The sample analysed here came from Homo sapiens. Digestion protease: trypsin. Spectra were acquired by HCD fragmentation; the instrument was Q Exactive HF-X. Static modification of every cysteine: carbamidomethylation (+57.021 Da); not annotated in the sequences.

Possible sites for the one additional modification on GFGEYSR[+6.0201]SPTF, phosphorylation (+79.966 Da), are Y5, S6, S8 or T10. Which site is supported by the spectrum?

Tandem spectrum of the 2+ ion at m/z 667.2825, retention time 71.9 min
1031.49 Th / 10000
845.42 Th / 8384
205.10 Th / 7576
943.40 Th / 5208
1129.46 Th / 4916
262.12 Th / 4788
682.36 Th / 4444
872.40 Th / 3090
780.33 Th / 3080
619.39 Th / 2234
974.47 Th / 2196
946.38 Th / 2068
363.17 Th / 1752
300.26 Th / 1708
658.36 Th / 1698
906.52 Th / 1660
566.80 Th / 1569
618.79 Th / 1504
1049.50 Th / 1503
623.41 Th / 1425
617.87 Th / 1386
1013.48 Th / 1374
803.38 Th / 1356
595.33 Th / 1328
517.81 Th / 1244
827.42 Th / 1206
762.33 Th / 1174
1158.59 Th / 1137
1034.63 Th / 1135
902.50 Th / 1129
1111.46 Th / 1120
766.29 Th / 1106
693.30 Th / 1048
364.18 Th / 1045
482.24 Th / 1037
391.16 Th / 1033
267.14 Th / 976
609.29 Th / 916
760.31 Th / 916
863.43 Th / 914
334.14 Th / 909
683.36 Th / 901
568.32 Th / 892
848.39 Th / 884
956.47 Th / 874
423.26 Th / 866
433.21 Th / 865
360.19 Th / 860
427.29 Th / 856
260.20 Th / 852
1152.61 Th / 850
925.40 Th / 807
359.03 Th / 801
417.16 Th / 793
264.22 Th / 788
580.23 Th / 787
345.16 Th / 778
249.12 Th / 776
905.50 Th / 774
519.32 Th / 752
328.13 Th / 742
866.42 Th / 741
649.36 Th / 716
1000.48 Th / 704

Checked against y5 at 693.30 and b7 at 803.38: S8 fits, no fit for S6. The evidence from y2 at 267.14 and y3 at 364.18 fits S8 and not T10. Judged by y5 at 693.30, y6 at 780.33 and b7 at 803.38, the fit is to S8 and not to Y5. The site turns out to be S8: GFGEYSR[+6.0201]S[+79.9663]PTF.

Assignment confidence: very high
Peak identities:
* 267.14 = y2
* 364.18 = y3
* 693.30 = y5
* 780.33 = y6
* 943.40 = y7
* 1129.46 = y9
* 205.10 = b2
* 262.12 = b3
* 391.16 = b4
* 803.38 = b7
* 249.12 = y2-H2O
* 433.21 = y4-H3PO4
* 595.33 = y5-H3PO4
* 682.36 = y6-H3PO4
* 762.33 = y6-H2O
* 845.42 = y7-H3PO4
* 925.40 = y7-H2O
* 974.47 = y8-H3PO4
* 1031.49 = y9-H3PO4
* 1111.46 = y9-H2O
* 872.40 = b8-H3PO4
* 363.17 = a4
* 334.14 = int FGE
* 417.16 = int SR[+6.0201]S[+79.9663]
* 580.23 = int YSR[+6.0201]S[+79.9663]